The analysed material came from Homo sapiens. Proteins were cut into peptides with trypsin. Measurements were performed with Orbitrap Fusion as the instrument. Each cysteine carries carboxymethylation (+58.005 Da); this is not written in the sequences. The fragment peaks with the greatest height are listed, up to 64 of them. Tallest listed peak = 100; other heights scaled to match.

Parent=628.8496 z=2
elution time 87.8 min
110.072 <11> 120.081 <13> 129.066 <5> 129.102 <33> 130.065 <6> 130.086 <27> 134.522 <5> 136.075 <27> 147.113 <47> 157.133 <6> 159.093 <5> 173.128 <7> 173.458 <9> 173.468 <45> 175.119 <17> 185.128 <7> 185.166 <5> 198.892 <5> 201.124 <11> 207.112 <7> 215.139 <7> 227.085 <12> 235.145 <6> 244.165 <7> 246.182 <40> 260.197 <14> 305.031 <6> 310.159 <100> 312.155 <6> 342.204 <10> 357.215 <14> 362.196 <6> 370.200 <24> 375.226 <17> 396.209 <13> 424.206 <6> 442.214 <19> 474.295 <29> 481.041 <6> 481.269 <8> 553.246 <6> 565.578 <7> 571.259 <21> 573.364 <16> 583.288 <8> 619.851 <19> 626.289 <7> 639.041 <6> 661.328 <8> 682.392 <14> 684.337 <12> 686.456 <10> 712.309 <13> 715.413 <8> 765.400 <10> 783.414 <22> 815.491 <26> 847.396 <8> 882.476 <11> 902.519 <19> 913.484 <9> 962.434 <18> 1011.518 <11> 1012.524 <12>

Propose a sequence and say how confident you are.
1) K(+226.08)SELVVEVK (highly likely, 90%)

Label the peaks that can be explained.
129.102 y1-H2O | 130.086 y1-NH3 | 147.113 y1 | 246.182 y2 | 342.204 int(ELV) | 357.215 y3-H2O | 375.226 y3 | 424.206 b2-H2O | 442.214 b2 | 474.295 y4 | 553.246 b3-H2O | 571.259 b3 | 573.364 y5 | 619.851 precursor-H2O²⁺ | 684.337 b4 | 686.456 y6 | 765.400 b5-H2O | 783.414 b5 | 815.491 y7 | 882.476 b6 | 902.519 y8 | 1011.518 b7 | 1012.524 b7 iso1